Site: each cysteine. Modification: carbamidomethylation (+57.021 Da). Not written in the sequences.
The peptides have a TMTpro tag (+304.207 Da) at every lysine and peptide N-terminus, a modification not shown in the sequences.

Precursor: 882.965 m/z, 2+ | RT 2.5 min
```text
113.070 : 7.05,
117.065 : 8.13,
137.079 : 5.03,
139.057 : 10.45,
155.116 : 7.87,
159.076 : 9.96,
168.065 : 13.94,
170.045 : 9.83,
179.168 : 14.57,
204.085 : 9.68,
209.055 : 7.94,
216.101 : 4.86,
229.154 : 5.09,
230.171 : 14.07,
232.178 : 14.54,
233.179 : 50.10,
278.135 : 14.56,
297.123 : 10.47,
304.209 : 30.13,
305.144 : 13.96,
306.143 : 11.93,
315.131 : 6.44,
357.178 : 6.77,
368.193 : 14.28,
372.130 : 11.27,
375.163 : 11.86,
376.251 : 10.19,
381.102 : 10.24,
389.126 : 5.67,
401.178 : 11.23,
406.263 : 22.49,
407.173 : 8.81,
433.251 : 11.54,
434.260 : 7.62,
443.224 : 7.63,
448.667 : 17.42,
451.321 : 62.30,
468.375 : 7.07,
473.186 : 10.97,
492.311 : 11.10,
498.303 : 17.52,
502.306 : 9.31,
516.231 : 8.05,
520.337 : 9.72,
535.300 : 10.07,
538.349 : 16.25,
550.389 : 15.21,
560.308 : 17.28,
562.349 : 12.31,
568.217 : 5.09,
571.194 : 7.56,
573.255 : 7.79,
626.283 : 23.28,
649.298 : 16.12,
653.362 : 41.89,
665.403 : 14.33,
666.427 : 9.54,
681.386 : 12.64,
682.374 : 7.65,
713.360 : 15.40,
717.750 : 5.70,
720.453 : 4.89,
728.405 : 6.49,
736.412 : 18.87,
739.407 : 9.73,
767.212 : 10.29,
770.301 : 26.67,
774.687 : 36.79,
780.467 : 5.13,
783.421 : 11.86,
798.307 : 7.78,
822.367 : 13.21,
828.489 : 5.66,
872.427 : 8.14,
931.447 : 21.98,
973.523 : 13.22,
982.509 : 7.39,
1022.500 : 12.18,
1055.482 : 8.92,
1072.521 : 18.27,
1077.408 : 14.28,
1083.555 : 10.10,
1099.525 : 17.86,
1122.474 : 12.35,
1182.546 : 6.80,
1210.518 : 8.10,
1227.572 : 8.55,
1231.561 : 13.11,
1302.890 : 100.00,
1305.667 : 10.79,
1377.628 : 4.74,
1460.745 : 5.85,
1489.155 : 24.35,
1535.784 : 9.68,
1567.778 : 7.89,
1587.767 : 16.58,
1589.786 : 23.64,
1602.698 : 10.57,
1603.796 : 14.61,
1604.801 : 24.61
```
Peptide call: ETFTDSNQSK
Probability correct: 0.90
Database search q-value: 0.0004 | Protein: Tyrosine-protein phosphatase non-receptor type 13 (PTPN13, Q12923) | Protein's organism: Homo sapiens | Precursor neutral mass: 1763.915 Da
Assigned peaks:
406.263  a1
434.260  b1
451.321  y1
520.337  y2-H2O
535.300  b2
538.349  y2
682.374  b3
780.467  y4
783.421  b4
982.509  y6
1083.555  y7
1099.525  b7
1227.572  b8

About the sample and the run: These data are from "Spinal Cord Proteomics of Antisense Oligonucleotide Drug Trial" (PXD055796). Biological source: Homo sapiens. Sample conditions: run type: fraction series; material: spinal cord tissue; extract: high-pH reversed-phase peptide fraction; fraction: 62. Proteins were digested with trypsin. The peptide ions were fragmented by HCD; the mass spectrometer was Orbitrap Astral.